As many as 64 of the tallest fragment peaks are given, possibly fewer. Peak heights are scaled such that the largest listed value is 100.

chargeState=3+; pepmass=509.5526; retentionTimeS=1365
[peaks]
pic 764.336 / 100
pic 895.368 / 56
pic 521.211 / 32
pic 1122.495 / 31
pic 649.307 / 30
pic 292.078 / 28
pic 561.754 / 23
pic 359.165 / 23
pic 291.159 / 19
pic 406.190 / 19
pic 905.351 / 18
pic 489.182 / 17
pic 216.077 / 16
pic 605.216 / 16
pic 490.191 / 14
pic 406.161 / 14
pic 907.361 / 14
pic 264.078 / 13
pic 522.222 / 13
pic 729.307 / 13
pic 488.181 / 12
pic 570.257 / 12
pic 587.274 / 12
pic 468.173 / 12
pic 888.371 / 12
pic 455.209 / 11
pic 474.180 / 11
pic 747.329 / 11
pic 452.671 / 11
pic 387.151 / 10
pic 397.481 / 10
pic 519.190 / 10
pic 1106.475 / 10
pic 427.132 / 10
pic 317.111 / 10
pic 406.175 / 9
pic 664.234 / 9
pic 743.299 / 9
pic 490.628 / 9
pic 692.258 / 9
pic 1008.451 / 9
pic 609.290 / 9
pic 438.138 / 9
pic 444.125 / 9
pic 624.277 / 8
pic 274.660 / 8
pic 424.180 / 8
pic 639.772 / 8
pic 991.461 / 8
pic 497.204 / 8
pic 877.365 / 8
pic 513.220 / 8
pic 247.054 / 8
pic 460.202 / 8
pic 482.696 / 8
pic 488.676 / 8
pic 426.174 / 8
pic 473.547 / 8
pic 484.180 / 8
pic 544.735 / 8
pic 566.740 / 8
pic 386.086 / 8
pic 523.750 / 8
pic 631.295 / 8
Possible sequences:
  C[+57.0215]MINLMDKDDSGK | almost certain, 99%
Mods: carbamidomethylation on C1; Formula: C60H103N17O23S3; Theoretical neutral mass: 1525.6575 Da; Precursor neutral mass: 1525.636 Da
Assigned peaks: 264.078 = a2+, 291.159 = y3+, 292.078 = b2+, 387.151 = b3-H2O+, 406.190 = y4+, 474.180 = DKDD internal, 490.191 = MDKD internal, 519.190 = b4+, 521.211 = y5+, 561.754 = y10++, 609.290 = y11-H2O++, 631.295 = y6-H2O+, 649.307 = y6+, 764.336 = y7+, 877.365 = y8-H2O+, 895.368 = y8+, 1008.451 = y9+, 1122.495 = y10+

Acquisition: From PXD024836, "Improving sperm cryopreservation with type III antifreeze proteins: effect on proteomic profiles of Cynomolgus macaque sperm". Enzyme: trypsin. Instrument = timsTOF Pro.